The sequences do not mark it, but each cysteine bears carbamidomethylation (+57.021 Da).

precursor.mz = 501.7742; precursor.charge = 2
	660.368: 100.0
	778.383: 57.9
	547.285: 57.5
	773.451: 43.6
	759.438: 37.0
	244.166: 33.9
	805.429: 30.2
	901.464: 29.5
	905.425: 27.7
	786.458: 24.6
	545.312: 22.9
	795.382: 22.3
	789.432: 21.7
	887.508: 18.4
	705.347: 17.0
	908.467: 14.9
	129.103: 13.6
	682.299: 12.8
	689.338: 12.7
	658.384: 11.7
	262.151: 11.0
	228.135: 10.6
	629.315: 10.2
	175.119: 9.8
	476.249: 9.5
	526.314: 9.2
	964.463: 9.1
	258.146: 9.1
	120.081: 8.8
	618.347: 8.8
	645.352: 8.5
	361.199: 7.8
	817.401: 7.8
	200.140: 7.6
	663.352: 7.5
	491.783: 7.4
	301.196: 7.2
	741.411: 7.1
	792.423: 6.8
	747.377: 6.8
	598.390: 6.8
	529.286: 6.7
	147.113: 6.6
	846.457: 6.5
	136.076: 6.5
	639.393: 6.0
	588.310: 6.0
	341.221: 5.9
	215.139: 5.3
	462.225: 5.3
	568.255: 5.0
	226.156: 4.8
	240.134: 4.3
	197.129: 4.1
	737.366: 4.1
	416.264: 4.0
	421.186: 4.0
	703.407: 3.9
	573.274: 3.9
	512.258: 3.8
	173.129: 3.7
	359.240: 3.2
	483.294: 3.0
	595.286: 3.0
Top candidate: DTFLHLTR
Assignment confidence: probable
Calculated mass: 1001.5294 Da; Precursor mass error: +4.4 ppm
Annotated peaks: {"immonium F": 120.081, "y1": 175.119, "y4": 526.314, "y5": 639.393, "y6": 786.458, "y7": 887.508}
Apparently also in the isolation window: GGIILAVDSR (2+), giving b3 228.135, y2 262.151, b4 341.221, y4 476.249, y5 547.285, y6 660.368, y7 773.451

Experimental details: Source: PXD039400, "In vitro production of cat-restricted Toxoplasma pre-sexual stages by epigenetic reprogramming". The study covers Homo sapiens and Toxoplasma gondii RH. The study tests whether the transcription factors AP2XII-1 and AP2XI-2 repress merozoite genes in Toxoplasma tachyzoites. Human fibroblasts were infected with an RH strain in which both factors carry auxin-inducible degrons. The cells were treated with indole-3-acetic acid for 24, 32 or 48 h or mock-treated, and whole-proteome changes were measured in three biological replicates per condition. The sample: strain: RH AP2XII-1 mAID / AP2XI-2 mAID; material: infected human foreskin fibroblast cells; genotype: AP2XII-1 and AP2XI-2 conditional double knockdown (auxin-inducible degron); treatment: indole-3-acetic acid (AP2 depletion); time: 48 h; medium: DMEM with 10% fetal bovine serum. Protease used: trypsin. Data were collected on Q Exactive HF.